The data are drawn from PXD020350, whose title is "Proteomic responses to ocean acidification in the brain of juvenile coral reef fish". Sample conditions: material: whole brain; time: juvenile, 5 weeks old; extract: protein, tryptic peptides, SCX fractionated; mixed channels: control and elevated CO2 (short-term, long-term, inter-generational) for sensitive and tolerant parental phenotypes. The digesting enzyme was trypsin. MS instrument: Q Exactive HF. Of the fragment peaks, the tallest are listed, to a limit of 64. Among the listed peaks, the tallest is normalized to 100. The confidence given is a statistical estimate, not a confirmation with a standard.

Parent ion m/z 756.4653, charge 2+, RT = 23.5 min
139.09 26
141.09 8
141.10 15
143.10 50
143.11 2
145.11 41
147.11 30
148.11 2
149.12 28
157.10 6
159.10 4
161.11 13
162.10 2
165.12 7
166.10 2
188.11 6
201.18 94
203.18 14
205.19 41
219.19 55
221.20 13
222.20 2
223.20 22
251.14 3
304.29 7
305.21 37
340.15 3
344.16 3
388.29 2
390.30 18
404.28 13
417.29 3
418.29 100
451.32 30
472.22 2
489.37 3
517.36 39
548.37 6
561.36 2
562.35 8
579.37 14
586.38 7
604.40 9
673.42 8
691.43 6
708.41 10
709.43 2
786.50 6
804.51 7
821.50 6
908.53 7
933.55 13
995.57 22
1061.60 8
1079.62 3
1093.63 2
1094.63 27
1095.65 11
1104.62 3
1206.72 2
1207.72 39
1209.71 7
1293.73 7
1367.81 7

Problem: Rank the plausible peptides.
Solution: [+304.2054]-IVSSLEQK[+304.2054] [99%]

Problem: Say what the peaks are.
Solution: 305.21: cleaved tag; 390.30: a1; 418.29: b1; 451.32: y1; 489.37: a2; 517.36: b2; 561.36: y2-H2O; 562.35: y2-NH3; 579.37: y2; 586.38: b3-H2O; 604.40: b3; 673.42: b4-H2O; 691.43: b4; 708.41: y3; 786.50: b5-H2O; 804.51: b5; 821.50: y4; 908.53: y5; 933.55: b6; 995.57: y6; 1061.60: b7; 1094.63: y7

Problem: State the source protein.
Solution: 14-3-3-like protein (A0A3Q1FG72), residues 97 to 104; it is shared, with other genes numbering 1.